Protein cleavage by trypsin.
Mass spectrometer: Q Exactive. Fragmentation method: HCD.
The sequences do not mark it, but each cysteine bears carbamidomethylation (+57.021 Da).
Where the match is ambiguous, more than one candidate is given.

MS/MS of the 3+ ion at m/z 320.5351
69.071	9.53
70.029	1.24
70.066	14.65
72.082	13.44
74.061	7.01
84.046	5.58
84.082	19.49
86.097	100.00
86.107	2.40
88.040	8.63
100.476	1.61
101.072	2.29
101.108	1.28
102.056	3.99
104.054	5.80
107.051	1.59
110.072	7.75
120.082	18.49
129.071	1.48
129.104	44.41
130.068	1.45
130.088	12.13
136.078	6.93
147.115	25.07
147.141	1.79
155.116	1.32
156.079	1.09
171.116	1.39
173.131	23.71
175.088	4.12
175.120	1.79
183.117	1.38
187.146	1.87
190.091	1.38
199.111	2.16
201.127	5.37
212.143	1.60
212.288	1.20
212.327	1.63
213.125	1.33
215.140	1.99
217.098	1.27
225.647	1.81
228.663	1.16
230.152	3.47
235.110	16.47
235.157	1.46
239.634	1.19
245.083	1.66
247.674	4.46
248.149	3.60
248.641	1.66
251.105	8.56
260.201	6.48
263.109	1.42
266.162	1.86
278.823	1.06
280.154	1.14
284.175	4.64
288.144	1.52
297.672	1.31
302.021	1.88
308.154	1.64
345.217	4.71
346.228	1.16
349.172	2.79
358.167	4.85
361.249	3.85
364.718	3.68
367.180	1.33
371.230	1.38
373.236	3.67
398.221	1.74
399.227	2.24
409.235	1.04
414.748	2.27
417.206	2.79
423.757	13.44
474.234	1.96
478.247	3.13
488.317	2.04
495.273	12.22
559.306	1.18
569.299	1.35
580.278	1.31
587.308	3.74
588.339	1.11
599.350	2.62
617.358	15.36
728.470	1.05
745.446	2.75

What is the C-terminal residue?
Lysine [K].

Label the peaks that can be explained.
y1+ at 147.12 | y1++ at 74.06 | y2+ at 260.20 | y3++ at 187.15 | y4+ at 488.32 | y5+ at 617.36 | y6+ at 745.45 | y6++ at 373.24 | y7++ at 423.76 | b2+ at 215.14 | b5+ at 587.31 | y1-H2O+ at 129.10 | y1-NH3+ at 130.09 | y5-H2O+ at 599.35 | y6-NH3++ at 364.72 | y7-H2O++ at 414.75 | b5-H2O+ at 569.30 | internal EDI at 358.17 | immonium E-H2O at 84.05 | immonium K-NH3 at 84.08 | immonium L/I at 86.10 | immonium D at 88.04 | immonium K at 101.11 | immonium E at 102.06

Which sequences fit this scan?
LTKEDIIK, 0.99

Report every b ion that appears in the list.
b2 and b5.

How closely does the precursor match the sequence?
Referenced to the computed m/z of 320.5306, the error is +14.1 ppm.

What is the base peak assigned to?
At m/z 86.097 the ion is immonium L/I, which denotes the immonium ion of leucine or isoleucine.